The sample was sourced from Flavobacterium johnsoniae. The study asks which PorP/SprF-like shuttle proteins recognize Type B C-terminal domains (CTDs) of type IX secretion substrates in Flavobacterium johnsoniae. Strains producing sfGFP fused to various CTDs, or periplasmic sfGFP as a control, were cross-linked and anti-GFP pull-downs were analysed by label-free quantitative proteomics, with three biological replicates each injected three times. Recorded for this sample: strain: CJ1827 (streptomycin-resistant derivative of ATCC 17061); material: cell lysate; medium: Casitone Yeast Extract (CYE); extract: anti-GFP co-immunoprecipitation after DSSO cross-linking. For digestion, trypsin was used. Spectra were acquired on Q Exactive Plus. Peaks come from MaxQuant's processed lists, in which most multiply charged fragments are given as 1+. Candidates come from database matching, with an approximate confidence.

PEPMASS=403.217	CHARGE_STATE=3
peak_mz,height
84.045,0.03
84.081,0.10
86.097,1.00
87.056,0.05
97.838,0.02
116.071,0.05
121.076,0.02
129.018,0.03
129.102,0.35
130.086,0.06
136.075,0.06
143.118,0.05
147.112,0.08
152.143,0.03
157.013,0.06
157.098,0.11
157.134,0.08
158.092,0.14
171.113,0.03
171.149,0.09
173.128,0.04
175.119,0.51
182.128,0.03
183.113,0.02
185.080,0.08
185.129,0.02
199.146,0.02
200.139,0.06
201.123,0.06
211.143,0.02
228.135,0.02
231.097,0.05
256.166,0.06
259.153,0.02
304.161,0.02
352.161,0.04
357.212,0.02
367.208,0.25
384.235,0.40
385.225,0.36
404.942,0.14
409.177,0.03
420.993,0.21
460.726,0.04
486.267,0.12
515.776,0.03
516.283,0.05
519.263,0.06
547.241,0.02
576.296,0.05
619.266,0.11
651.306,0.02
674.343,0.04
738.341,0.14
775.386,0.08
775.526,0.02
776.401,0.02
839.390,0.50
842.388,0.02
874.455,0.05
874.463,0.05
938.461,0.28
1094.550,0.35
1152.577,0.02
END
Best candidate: IGVVTSNKM(ox)DK
Reliability: 0.99
Mods: oxidation on M9; Calculated mass: 1206.6278 Da; Explained intensity: 47%; Bond coverage: 8 of 10; Measured neutral mass: 1206.629 Da; Residues the ladder does not order: N7-K8, M9-D10
Ion assignments:
147.112,y(1)
409.177,y(3)
651.306,y(5)
738.341,y(6)
839.390,y(7)
938.461,y(8)
519.263,y(9)^2+
1094.550,y(10)
171.113,b(2)
129.102,y(1)-H2O
130.086,y(1)-NH3
674.343,y(6)-CH4SO
874.463,y(8)-CH4SO
460.726,y(8)-H2O^2+
143.118,a(2)
256.166,internal GVV
357.212,internal GVVT
84.081,Imm-K-NH3
86.097,Imm-L/I
87.056,Imm-N